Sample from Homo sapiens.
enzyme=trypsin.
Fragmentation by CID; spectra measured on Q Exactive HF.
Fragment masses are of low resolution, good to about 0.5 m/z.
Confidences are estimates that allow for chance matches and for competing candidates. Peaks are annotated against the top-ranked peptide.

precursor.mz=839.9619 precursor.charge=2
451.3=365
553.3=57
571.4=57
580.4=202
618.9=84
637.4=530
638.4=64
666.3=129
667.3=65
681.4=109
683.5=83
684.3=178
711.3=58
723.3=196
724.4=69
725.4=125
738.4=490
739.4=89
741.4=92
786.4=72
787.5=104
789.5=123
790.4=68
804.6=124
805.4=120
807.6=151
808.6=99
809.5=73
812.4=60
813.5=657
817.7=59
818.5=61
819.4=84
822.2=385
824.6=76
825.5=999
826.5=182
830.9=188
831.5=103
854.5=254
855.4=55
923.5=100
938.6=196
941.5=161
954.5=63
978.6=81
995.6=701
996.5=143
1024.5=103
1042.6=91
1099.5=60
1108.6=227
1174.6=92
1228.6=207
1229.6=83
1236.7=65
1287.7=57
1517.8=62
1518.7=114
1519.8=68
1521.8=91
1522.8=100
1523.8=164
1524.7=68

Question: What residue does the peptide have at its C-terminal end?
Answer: K, that is, lysine.

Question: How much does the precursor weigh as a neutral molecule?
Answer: 1677.909 Da, the result of (m/z minus 1.00728) times 2.

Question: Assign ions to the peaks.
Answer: 825.5 -> y5, 995.6 -> y7, 637.4 -> y3, 738.4 -> y4, 451.3 -> y1, 854.5 -> b8, 1108.6 -> y8, 1228.6 -> b12, 580.4 -> y2, 938.6 -> y6, 723.3 -> b7-H2O, 830.9 -> parent-H2O^2, 826.5 -> y5 M+1, 684.3 -> b6, 941.5 -> b9, 996.5 -> y7 M+1, 666.3 -> b6-H2O, 1024.5 -> b10-H2O, 923.5 -> b9-H2O, 741.4 -> b7, 1042.6 -> b10, 739.4 -> y4 M+1, 618.9 -> y9^2, 683.5 -> y10^2, 1229.6 -> b12 M+1, 978.6 -> y7-NH3, 1236.7 -> y9, 638.4 -> y3 M+1, 1099.5 -> b11, 571.4 -> b5, 553.3 -> b5-H2O, 855.4 -> b8 M+1

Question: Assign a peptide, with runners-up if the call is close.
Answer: ELAEQLGLSTGEK(tmtpro) (0.99)

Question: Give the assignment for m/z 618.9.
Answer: mz=618.9; ion=y9^2; description=the last 9 residues (QLGLSTGEK), charge 2+